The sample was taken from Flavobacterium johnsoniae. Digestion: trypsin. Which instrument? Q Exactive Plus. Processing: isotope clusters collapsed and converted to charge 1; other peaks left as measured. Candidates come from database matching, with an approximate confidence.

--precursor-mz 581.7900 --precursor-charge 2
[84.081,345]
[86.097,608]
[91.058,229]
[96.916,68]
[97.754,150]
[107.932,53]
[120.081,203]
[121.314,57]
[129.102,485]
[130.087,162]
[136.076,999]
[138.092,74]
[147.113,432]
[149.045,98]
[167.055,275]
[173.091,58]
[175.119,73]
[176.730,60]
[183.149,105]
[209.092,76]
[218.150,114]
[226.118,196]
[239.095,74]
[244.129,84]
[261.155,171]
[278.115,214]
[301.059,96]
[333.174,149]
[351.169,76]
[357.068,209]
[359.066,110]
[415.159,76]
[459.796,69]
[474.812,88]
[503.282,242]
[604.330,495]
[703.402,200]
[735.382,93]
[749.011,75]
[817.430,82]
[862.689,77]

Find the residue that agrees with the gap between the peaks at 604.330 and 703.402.
A residue mass of 99.068, that of valine (V), matches the observed gap of 99.072.

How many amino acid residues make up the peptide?
Number of residues: 11.

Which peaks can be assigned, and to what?
84.081: immonium K-NH3; 129.102: y(1)-H2O+; 130.087: y(1)-NH3+; 136.076: immonium Y; 147.113: y(1)+; 218.150: y(2)+; 333.174: y(3)+; 503.282: y(5)+; 604.330: y(6)+; 703.402: y(7)+

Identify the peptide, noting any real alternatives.
(-17.03)-QAYNVTAVDAK - near certain, 99%